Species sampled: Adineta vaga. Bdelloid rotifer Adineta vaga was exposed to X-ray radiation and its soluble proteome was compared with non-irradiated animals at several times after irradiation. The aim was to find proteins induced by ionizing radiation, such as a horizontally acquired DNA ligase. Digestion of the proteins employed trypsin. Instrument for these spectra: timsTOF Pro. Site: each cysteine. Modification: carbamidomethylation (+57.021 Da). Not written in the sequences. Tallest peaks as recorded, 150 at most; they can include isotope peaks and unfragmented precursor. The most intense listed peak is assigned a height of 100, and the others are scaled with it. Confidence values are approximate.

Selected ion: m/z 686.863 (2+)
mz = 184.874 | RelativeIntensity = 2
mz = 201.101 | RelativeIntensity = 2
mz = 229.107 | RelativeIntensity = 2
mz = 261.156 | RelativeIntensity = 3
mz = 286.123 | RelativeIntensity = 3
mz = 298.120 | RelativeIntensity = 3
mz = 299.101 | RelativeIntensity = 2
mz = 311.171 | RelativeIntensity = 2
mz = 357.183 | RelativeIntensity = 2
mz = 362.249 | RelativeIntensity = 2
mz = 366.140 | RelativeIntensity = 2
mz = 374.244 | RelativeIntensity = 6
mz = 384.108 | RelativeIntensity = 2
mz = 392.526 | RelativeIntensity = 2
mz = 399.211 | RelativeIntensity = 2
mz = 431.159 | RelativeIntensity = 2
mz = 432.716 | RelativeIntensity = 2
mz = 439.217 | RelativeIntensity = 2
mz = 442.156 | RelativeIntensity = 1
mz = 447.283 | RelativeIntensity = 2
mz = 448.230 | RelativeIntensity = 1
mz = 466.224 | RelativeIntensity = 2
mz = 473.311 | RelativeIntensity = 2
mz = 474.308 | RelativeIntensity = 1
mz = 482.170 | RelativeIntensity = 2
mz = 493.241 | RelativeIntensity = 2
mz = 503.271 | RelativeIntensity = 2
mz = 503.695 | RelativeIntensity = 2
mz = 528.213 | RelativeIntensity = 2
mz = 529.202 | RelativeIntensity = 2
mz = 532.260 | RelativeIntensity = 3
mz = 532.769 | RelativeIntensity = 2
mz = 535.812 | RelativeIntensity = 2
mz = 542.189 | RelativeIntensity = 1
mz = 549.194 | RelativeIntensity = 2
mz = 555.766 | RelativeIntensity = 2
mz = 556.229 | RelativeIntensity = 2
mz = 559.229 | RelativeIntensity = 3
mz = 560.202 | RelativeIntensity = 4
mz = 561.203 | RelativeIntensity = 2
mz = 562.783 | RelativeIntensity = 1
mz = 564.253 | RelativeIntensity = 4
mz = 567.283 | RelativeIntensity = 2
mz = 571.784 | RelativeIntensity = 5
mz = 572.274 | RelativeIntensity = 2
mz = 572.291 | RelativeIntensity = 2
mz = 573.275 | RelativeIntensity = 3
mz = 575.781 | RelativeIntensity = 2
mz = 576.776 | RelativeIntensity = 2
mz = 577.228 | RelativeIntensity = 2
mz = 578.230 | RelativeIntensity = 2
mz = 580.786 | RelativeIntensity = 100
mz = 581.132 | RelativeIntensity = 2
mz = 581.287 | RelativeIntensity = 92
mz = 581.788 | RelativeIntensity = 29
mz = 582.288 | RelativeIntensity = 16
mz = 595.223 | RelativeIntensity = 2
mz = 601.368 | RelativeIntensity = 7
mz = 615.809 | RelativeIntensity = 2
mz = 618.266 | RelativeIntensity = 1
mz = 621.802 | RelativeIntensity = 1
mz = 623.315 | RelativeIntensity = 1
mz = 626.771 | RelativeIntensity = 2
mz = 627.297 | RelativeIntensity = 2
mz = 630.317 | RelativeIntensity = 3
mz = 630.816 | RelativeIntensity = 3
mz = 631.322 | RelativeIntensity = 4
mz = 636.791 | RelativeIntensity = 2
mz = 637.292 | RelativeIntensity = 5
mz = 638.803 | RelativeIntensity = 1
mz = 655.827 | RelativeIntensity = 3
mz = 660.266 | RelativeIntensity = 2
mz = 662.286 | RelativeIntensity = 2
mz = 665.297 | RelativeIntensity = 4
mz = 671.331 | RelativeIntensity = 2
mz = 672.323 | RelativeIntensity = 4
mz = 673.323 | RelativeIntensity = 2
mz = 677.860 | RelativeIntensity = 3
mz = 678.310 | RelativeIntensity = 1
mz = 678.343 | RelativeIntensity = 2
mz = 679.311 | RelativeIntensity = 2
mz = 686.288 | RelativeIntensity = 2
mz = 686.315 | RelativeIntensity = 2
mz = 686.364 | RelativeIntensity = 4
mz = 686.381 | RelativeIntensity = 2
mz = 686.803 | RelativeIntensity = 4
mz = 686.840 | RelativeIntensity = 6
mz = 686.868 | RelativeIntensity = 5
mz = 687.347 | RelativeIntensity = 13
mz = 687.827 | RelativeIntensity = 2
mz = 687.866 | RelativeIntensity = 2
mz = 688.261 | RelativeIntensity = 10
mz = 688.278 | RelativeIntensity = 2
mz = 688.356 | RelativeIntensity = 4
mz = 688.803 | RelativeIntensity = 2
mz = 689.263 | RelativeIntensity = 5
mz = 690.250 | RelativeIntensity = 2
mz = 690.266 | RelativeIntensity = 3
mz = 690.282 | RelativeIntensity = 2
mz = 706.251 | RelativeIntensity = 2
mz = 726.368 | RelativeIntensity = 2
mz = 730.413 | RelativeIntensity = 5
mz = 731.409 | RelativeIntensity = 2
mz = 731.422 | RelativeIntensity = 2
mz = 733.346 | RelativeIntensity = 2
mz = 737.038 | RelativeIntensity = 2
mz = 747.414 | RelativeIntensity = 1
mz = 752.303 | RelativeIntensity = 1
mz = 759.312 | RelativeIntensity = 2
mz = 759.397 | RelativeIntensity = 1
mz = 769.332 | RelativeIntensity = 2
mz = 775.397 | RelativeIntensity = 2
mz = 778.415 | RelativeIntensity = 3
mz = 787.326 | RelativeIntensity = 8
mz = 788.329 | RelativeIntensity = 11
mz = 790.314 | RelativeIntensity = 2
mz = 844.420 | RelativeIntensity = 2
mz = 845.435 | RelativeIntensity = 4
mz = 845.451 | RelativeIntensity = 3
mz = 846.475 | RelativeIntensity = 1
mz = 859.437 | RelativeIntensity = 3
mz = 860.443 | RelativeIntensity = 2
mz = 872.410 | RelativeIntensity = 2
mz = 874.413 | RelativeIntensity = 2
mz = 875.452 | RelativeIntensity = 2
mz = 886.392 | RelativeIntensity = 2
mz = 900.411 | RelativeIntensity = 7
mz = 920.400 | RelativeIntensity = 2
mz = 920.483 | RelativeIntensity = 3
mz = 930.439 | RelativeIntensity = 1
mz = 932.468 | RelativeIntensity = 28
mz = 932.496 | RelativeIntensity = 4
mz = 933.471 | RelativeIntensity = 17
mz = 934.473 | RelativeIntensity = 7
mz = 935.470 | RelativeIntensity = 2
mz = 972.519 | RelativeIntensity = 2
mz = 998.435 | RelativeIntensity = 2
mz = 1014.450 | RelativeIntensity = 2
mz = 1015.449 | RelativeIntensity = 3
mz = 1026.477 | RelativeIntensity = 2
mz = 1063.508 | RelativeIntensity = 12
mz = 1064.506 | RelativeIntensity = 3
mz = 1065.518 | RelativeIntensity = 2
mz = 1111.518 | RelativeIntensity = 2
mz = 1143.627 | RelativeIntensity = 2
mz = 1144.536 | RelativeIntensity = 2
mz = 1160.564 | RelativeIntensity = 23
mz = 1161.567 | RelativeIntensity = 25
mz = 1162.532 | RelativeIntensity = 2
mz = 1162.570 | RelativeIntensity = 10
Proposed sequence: IVPMSDEQVLNK (0.99)
Modified residues: none
Calculated mass: 1371.7068 Da
Cleavages seen: 10 of 11
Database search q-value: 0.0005
Measured neutral mass: 1371.711 Da
Residues the ladder does not order: N11-K12
Assignments: 261.156 [y2], 374.244 [y3], 431.159 [internal PMSD], 473.311 [y4], 532.260 [y9++], 560.202 [internal PMSDE], 561.203 [internal PMSDE isotope], 571.784 [y10-H2O++], 572.274 [y10-NH3++], 572.291 [y10-H2O++ isotope], 580.786 [y10++], 581.287 [y10++ isotope], 581.788 [y10++ 2nd isotope], 582.288 [y10++ 3rd isotope], 601.368 [y5], 621.802 [y11-NH3++], 630.317 [y11++], 630.816 [y11++ isotope], 631.322 [y11++ 2nd isotope], 677.860 [parent-H2O++], 678.343 [parent-NH3++], 688.261 [internal PMSDEQ], 730.413 [y6], 731.422 [y6 isotope], 845.435 [y7], 900.411 [b8], 932.468 [y8], 933.471 [y8 isotope], 934.473 [y8 2nd isotope], 935.470 [y8 3rd isotope], 1063.508 [y9], 1064.506 [y9 isotope], 1065.518 [y9 2nd isotope], 1160.564 [y10], 1161.567 [y10 isotope], 1162.570 [y10 2nd isotope]